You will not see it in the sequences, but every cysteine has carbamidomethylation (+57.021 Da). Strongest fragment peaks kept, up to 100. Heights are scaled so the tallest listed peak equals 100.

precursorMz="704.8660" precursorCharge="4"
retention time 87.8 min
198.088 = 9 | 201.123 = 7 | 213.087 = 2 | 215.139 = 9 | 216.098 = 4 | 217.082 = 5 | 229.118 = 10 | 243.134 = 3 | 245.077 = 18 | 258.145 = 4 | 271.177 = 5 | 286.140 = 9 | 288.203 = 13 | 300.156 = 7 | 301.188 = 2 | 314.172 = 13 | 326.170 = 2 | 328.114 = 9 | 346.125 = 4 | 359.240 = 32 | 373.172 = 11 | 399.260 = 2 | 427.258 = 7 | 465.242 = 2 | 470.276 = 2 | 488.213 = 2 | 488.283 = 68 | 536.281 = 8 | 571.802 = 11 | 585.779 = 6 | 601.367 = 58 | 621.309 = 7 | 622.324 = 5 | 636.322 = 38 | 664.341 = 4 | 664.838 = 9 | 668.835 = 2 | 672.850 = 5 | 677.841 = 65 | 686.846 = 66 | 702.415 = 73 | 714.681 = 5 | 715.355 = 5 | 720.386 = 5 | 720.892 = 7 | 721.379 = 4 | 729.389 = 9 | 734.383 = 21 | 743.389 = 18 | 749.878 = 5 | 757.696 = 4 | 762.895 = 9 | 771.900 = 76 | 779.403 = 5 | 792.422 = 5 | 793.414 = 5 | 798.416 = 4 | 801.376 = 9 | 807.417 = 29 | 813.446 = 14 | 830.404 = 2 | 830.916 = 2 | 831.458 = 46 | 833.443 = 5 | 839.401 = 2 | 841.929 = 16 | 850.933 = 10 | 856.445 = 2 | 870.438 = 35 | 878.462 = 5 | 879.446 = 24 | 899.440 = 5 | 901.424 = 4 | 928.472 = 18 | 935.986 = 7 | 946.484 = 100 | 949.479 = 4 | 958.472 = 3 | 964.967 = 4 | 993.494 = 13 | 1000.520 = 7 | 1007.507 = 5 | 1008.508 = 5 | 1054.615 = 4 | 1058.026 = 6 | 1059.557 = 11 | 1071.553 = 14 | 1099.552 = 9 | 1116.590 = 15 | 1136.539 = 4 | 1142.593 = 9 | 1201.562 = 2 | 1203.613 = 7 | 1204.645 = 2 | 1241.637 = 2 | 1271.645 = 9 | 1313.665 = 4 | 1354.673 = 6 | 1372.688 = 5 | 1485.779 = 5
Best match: LAELIDHHAAAETIGASGLDETLEAIR
Est. probability: 99%
Chemical formula: C121H198N34O43
Calculated mass: 2815.4352 Da
Cleavages seen: 21 of 26
Observed mass: 2815.435 Da
Fragment ions:
- 198.088: GAS-H2O internal
- 201.123: ID-CO internal
- 215.139: TI internal
- 216.098: GAS internal
- 217.082: DE-CO internal
- 229.118: ID internal
- 243.134: EL internal
- 245.077: DE internal
- 258.145: SGL internal
- 271.177: y2-NH3
- 286.140: GLD internal
- 288.203: y2
- 301.188: y5^2+
- 314.172: b3
- 328.114: DET-H2O internal
- 346.125: DET internal
- 359.240: y3
- 373.172: AAET internal
- 399.260: a4
- 427.258: b4
- 465.242: b8^2+
- 470.276: y4-H2O
- 488.283: y4
- 536.281: b10^2+
- 571.802: b11^2+
- 601.367: y5
- 636.322: b12^2+
- 677.841: b13-H2O^2+
- 686.846: b13^2+
- 702.415: y6
- 734.383: b14-H2O^2+
- 743.389: b14^2+
- 762.895: b15-H2O^2+
- 771.900: b15^2+
- 792.422: b7
- 798.416: b16-H2O^2+
- 807.417: b16^2+
- 813.446: y7-H2O
- 831.458: y7
- 841.929: b17-H2O^2+
- 850.933: b17^2+
- 870.438: b18-H2O^2+
- 879.446: b18^2+
- 928.472: y8-H2O
- 935.986: b19^2+
- 946.484: y8
- 993.494: b20^2+
- 1000.520: b9
- 1058.026: b21^2+
- 1059.557: y9
- 1071.553: b10
- 1099.552: y10-NH3
- 1116.590: y10
- 1142.593: b11
- 1203.613: y11
- 1271.645: b12
- 1313.665: y13-H2O
- 1354.673: b13-H2O
- 1372.688: b13
- 1485.779: b14

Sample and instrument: Species: Methylocystis hydrogenophila. Sample conditions: strain: SC2; material: cells. The protein sample was treated with trypsin for digestion. What were the spectra measured on? Q Exactive.